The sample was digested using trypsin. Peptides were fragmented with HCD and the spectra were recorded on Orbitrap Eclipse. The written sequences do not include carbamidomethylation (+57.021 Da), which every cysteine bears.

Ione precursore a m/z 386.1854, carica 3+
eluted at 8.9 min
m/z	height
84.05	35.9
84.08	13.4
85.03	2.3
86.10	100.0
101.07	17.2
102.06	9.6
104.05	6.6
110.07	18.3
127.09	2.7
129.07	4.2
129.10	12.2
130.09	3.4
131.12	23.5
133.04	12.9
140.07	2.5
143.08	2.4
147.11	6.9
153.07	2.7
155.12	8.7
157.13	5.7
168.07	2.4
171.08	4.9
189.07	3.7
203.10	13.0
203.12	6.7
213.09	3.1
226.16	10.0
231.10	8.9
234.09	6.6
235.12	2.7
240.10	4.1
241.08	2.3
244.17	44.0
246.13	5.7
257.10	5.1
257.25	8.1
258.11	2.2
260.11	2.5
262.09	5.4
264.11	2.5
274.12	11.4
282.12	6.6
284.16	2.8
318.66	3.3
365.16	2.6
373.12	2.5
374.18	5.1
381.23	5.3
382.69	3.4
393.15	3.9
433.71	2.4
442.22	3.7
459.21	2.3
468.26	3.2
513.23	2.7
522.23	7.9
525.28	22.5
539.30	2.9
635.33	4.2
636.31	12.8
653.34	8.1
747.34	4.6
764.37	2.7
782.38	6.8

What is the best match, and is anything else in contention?
LCTEQGSHPK
Confidence: 0.99

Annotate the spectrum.
84.05 imm. E-H2O, 84.08 imm. K-NH3, 86.10 imm. L/I, 101.07 imm. Q, 102.06 imm. E, 110.07 imm. H, 129.10 y1-H2O, 130.09 y1-NH3, 133.04 imm. C(cam), 147.11 y1, 203.10 int(TE-CO), 213.09 int(TE-H2O), 226.16 y2-H2O, 231.10 int(TE), 234.09 int(CT-CO), 235.12 int(HP), 240.10 int(EQ-H2O), 244.17 y2, 246.13 a2, 258.11 int(EQ), 262.09 int(CT), 264.11 int(GSH-H2O), 274.12 b2, 282.12 int(GSH), 318.66 y6-NH3^2+, 381.23 y3, 382.69 y7-H2O^2+, 433.71 y8-NH3^2+, 442.22 y8^2+, 468.26 y4, 513.23 y9-H2O^2+, 522.23 y9^2+, 525.28 y5, 635.33 y6-H2O, 636.31 y6-NH3, 653.34 y6, 764.37 y7-H2O, 782.38 y7